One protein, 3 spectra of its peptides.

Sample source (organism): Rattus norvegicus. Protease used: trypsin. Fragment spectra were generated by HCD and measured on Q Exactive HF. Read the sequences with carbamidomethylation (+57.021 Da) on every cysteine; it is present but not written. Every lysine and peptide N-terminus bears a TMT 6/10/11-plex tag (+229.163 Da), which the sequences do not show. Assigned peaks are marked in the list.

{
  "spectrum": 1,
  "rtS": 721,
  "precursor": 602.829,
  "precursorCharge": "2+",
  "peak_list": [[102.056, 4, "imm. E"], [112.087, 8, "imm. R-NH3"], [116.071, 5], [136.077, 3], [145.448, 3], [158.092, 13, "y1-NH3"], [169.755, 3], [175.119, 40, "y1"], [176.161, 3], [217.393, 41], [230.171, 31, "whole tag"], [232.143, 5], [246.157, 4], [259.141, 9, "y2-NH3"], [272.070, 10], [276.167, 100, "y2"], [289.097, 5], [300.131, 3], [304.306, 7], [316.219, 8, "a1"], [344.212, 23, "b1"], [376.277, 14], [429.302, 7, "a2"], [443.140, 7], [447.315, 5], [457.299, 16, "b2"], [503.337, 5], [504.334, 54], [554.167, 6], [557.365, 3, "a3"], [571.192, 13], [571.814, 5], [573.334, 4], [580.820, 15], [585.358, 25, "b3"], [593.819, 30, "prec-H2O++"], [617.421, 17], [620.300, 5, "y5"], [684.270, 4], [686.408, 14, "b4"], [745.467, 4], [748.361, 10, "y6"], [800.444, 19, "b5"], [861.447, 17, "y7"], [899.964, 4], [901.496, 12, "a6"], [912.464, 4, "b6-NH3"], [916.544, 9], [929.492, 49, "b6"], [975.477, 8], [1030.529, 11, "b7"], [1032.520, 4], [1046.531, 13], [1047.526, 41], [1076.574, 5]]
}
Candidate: NLQTNETR
Chance of being right: 0.99

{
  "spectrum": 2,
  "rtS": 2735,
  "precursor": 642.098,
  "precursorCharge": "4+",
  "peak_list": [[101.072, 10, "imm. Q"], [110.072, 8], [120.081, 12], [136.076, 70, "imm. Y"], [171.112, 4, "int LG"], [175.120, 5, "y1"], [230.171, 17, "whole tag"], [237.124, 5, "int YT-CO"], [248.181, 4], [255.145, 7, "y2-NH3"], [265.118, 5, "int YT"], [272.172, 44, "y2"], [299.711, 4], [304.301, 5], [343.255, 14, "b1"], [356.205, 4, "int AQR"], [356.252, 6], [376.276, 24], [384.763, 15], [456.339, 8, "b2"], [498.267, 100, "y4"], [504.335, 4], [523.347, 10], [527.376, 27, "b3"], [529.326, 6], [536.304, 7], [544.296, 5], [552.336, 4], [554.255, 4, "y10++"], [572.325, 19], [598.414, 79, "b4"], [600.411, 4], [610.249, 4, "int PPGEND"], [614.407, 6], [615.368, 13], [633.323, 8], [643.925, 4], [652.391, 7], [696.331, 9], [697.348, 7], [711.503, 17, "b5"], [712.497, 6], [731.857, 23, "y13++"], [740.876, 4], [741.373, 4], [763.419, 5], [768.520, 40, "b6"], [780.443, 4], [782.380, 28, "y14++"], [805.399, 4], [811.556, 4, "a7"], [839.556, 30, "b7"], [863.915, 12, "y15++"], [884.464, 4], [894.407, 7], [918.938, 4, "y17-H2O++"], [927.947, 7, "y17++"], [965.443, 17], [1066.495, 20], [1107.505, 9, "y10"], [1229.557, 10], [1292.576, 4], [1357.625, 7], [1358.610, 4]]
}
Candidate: LIAALGAYTAQRPPGENDPEPR
Chance of being right: 0.99

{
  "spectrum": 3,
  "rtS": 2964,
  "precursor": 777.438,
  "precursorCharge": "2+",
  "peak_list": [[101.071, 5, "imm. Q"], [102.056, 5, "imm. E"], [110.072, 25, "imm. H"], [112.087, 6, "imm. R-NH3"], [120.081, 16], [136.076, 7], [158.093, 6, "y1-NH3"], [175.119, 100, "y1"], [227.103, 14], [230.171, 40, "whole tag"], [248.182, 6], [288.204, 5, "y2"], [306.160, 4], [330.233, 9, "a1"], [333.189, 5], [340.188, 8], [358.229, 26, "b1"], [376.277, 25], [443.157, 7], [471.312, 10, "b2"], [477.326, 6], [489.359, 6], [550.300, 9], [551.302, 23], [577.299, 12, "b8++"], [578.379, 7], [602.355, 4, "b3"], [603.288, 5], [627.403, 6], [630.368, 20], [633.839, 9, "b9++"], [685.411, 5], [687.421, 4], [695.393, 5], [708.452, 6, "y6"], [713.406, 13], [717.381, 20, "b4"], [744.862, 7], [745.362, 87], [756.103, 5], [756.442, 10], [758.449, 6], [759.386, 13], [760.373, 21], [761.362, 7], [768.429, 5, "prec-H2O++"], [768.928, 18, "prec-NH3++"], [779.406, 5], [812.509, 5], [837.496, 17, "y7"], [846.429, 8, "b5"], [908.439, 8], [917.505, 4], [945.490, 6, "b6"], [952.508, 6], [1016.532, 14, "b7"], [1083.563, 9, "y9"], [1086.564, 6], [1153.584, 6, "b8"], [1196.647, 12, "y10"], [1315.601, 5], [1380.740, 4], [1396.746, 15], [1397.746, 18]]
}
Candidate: QLMDEVAHLLR
Chance of being right: 0.99

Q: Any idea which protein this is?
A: Receptor-type tyrosine-protein phosphatase N2 (Ptprn2, Q63475).

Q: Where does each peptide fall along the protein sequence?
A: LIAALGAYTAQRPPGENDPEPR (238-259), QLMDEVAHLLR (517-527), NLQTNETR (883-890).

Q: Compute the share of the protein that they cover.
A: Sequence coverage: 41/1004 residues, 4%.